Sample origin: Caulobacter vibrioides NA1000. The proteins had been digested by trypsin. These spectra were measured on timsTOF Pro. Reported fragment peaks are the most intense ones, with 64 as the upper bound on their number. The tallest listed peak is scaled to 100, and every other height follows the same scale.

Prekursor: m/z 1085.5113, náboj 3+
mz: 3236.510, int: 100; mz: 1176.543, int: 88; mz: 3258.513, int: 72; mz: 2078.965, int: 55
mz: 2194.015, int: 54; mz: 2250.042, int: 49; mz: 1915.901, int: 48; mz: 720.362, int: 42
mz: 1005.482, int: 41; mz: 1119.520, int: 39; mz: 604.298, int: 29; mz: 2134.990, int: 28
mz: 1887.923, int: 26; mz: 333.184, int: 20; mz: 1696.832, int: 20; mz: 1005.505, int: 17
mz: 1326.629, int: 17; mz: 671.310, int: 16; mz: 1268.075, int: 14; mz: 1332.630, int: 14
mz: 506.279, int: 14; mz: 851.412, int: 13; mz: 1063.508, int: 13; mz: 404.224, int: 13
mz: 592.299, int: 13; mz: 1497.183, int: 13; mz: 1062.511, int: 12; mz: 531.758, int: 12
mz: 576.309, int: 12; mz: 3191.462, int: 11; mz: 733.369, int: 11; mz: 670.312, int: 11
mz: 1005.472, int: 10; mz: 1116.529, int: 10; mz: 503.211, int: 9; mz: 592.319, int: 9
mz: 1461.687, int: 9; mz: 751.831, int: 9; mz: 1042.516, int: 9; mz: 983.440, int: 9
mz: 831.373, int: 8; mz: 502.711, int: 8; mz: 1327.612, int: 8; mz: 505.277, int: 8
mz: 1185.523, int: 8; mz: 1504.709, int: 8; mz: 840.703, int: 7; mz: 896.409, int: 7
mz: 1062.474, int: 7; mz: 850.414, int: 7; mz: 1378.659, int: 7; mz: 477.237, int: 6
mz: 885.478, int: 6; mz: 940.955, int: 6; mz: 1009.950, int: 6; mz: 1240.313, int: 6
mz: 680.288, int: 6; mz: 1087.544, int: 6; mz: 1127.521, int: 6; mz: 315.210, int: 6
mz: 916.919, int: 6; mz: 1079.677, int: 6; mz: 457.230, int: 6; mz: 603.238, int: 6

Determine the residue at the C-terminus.
Arginine, symbol R.

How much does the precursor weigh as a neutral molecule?
Neutral mass: 3253.512 Da; formula: (m/z − 1.00728) × 3.

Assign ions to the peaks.
y3 at 333.184; y4 at 404.224; internal-VDEL at 457.230; y5 at 505.277; y11^2 at 531.758; y6 at 592.299; b5 at 604.298; y14^2 at 670.312; y7 at 720.362; b14^2 at 733.369; y15^2 at 751.831; y8 at 851.412; b8 at 885.478; y10 at 1005.482; y21^2 at 1009.950; y11 at 1062.511; y11 M+1 at 1063.508; b22-H2O^2 at 1116.529; y12 at 1119.520; y13 at 1176.543; y24^2 at 1185.523; b25^2 at 1268.075; b29^2 at 1461.687; b30^2 at 1497.183; y30^2 at 1504.709; a18 at 1887.923; b18 at 1915.901; b19 at 2078.965; b22 at 2250.042

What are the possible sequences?
FVDELPIAHVDAASETGYYGGGPGMQSTAASR
Estimated confidence: 0.99

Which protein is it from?
DNA 3'-5' helicase (uvrD, A0A0H3C7U0), residues 660 to 691.

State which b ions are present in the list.
b5, b8, b14, b18, b19, b22, b25, b29 and b30.

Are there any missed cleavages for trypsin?
None present.

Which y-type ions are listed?
y3, y4, y5, y6, y7, y8, y10, y11, y12, y13, y14, y15, y21, y24 and y30.